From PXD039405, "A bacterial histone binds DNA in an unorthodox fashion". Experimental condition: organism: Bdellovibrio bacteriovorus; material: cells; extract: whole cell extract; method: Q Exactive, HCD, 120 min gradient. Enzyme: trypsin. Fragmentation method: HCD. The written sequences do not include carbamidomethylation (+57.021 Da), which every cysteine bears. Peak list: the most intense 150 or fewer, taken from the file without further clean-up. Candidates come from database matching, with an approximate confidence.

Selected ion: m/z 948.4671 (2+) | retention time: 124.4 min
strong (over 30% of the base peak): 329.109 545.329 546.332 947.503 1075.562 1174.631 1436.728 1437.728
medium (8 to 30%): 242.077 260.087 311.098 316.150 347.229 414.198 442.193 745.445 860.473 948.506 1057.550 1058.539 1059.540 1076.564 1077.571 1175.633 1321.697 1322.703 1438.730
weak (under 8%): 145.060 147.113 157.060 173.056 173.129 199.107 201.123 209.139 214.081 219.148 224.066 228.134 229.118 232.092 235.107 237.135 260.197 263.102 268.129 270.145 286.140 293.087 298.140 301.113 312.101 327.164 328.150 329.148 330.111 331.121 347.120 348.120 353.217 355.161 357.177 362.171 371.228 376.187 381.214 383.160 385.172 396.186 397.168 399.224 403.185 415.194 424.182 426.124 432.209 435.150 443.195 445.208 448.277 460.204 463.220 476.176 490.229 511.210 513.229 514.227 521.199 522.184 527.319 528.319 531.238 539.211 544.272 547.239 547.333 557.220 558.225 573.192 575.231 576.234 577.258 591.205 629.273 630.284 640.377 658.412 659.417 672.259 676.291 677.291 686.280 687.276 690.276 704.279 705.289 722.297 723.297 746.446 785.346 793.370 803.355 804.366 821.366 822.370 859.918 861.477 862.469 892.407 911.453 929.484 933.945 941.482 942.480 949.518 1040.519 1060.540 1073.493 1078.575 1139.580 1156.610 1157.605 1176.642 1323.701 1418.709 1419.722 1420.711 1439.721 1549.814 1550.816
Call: DGSSIDFVQSDSLPTSLK
Estimated confidence: confident, 99%
Elemental formula: C81H130N20O32 | Share of listed intensity explained: 75% | Bond coverage: 15 of 17 | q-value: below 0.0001 | Neutral mass: 1894.920 Da
Peak labels: 145.060 a2; 147.113 y1; 173.056 b2; 173.129 internal SI-CO; 199.107 internal PT; 201.123 internal SI; 228.134 internal VQ; 229.118 internal ID; 232.092 a3; 235.107 internal DF-CO; 242.077 b3-H2O; 260.087 b3; 260.197 y2; 263.102 internal DF; 268.129 internal PTS-H2O; 286.140 internal PTS; 298.140 internal SID-H2O; 316.150 internal SID; 329.109 b4-H2O; 330.111 b4-H2O 13C; 347.120 b4; 347.229 y3; 348.120 b4 13C; 362.171 internal DFV; 376.187 internal IDF; 399.224 internal SLPT; 403.185 internal SSID; 432.209 a5; 442.193 b5-H2O; 443.195 b5-H2O 13C; 448.277 y4; 460.204 b5; 463.220 internal SIDF; 490.229 internal DFVQ; 527.319 y5-H2O; 528.319 y5-H2O 13C; 545.329 y5; 546.332 y5 13C; 547.239 a6; 547.333 y5 13C2; 557.220 b6-H2O; 558.225 b6-H2O 13C; 575.231 b6; 576.234 b6 13C; 658.412 y6; 659.417 y6 13C; 722.297 b7; 723.297 b7 13C; 745.445 y7; 746.446 y7 13C; 793.370 a8; 803.355 b8-H2O; 821.366 b8; 822.370 b8 13C; 860.473 y8; 861.477 y8 13C; 1057.550 y10-H2O; 1058.539 y10-NH3; 1059.540 y10-NH3 13C; 1060.540 y10-NH3 13C2; 1075.562 y10; 1076.564 y10 13C; 1077.571 y10 13C2; 1078.575 y10 13C3; 1156.610 y11-H2O; 1157.605 y11-H2O 13C; 1174.631 y11; 1175.633 y11 13C; 1176.642 y11 13C2; 1321.697 y12; 1322.703 y12 13C; 1323.701 y12 13C2; 1418.709 y13-H2O; 1436.728 y13; 1437.728 y13 13C; 1438.730 y13 13C2; 1439.721 y13 13C3; 1549.814 y14; 1550.816 y14 13C